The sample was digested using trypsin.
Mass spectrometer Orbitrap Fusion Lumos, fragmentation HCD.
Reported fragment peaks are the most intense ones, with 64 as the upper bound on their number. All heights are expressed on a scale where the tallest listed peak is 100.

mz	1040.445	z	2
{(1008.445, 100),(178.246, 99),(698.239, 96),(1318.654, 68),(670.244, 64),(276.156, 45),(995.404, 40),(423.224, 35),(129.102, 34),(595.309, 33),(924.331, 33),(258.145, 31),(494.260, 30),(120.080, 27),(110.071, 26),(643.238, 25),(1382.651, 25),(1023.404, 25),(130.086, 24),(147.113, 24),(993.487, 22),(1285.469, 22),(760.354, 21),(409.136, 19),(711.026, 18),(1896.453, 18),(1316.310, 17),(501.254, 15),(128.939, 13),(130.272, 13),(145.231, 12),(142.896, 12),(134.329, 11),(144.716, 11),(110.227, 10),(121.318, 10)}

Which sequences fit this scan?
SGGDEDHPEVM(ox)DLSTAFEK (firm)

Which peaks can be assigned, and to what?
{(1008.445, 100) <prec-CH4SO^2>,(178.246, 99) <unassigned>,(698.239, 96) <b(7)>,(1318.654, 68) <y(12)-CH4SO>,(670.244, 64) <a(7)>,(276.156, 45) <y(2)>,(995.404, 40) <a(10)>,(423.224, 35) <y(3)>,(129.102, 34) <y(1)-H2O>,(595.309, 33) <y(5)>,(924.331, 33) <b(9)>,(258.145, 31) <y(2)-H2O>,(494.260, 30) <y(4)>,(120.080, 27) <immonium F>,(110.071, 26) <immonium H>,(643.238, 25) <b(12)^2>,(1382.651, 25) <y(12)>,(1023.404, 25) <b(10)>,(130.086, 24) <y(1)-NH3>,(147.113, 24) <y(1)>,(993.487, 22) <y(9)-CH4SO>,(1285.469, 22) <b(12)>,(760.354, 21) <y(13)^2>,(409.136, 19) <unassigned>,(711.026, 18) <unassigned>,(1896.453, 18) <unassigned>,(1316.310, 17) <unassigned>,(501.254, 15) <unassigned>,(128.939, 13) <unassigned>,(130.272, 13) <unassigned>,(145.231, 12) <unassigned>,(142.896, 12) <unassigned>,(134.329, 11) <unassigned>,(144.716, 11) <unassigned>,(110.227, 10) <unassigned>,(121.318, 10) <unassigned>}

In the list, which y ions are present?
y1, y2, y3, y4, y5, y12 and y13.

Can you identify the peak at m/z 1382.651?
m/z 1382.651: y(12), the last 12 residues (PEVMDLSTAFEK), charge 1+.

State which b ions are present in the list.
b7, b9, b10 and b12.

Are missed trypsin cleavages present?
None.